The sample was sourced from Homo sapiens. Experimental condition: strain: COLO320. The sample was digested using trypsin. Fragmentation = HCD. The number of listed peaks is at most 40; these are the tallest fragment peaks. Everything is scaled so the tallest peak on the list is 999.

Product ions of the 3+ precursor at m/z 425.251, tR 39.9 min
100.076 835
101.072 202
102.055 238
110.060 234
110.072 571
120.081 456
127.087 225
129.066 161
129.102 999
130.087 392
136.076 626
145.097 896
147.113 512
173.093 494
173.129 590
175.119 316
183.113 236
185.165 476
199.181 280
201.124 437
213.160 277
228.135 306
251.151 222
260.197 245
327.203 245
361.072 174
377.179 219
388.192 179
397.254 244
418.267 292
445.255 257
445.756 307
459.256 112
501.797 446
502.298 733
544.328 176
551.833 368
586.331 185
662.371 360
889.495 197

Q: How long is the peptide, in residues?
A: 11 residues in total.

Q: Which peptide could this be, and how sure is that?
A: ATVLNLHQHLK - 99%

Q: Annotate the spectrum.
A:
129.102 → y1-18
145.097 → a2
110.072 → immonium H
147.113 → y1
173.093 → b2
501.797 → y8(2+)
130.087 → y1-17
662.371 → y5
445.255 → y7(2+)
260.197 → y2
327.203 → internal VLN
397.254 → y3
101.072 → immonium Q
889.495 → y7

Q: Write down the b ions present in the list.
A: b2.

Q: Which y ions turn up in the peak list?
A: y1, y2, y3, y5, y7 and y8.

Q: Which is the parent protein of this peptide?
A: Nesprin-2 (SYNE2, Q8WXH0), residues 4062 to 4072.